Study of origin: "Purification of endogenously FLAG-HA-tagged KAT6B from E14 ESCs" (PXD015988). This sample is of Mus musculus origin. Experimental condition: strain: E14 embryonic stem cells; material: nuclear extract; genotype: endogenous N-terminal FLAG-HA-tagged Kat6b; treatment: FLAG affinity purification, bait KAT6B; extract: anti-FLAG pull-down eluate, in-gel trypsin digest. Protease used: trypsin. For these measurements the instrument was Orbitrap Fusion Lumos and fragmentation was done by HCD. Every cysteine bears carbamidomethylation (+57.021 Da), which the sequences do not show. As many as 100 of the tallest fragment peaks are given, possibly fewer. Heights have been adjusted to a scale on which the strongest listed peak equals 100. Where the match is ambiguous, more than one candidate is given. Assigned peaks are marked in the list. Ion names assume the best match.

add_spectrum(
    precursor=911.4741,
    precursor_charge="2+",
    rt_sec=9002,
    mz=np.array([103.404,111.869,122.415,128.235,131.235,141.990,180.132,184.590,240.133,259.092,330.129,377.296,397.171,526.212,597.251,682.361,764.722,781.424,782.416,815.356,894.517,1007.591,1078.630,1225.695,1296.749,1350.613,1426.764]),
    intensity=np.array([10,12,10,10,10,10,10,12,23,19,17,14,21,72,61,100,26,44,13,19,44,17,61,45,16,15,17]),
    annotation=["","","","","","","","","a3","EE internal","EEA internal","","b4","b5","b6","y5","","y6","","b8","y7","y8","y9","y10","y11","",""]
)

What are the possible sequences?
[Gln->pyro-Glu]-QGVEEAFALLVHEIQR (confidence 0.99)

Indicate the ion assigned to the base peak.
The peak at m/z 682.361 comes from y5, that is, the last 5 residues (HEIQR), charge 1+.

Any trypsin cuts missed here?
No site was missed.